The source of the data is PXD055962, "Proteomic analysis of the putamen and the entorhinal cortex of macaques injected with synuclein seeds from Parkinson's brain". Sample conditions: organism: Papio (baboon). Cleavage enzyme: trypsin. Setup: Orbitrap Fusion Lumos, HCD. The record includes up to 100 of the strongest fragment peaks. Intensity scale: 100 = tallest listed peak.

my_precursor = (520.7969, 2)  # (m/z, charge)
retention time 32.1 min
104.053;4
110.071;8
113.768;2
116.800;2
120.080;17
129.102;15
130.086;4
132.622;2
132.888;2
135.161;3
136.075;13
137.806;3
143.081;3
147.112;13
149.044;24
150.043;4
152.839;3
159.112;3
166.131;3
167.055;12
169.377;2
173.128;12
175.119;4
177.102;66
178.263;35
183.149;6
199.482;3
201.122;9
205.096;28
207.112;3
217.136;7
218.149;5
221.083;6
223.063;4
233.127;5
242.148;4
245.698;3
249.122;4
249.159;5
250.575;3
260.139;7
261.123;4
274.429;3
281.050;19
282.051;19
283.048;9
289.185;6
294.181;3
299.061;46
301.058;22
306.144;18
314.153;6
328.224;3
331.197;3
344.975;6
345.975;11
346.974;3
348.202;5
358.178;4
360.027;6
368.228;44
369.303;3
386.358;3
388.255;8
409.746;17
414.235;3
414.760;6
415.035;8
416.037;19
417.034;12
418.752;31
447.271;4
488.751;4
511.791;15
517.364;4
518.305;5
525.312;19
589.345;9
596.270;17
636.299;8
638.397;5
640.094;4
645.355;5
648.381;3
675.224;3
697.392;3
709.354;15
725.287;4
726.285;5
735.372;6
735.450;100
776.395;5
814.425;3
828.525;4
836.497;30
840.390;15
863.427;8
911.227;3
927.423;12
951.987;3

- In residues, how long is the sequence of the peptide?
  Its length is 10 residues.

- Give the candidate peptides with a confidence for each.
  GFTPLHVAAK
Conf.: 0.99
Next best: none in contention

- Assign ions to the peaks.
  735.450	y7
177.102	a2
368.228	y7 2+
418.752	y8 2+
836.497	y8
205.096	b2
525.312	y5
306.144	b3
409.746	y8-H2O 2+
120.080	immonium F
129.102	y1-H2O
511.791	precursor-H2O 2+
147.112	y1
201.122	y2-NH3
589.345	int PLHVAA
110.071	immonium H
388.255	y4
289.185	y3
518.305	int PLHVA
218.149	y2
638.397	y6
348.202	int PLH
130.086	y1-NH3
249.122	int FT
447.271	int PLHV
242.148	int VAA
143.081	int AA

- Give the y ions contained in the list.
  y1, y2, y3, y4, y5, y6, y7 and y8.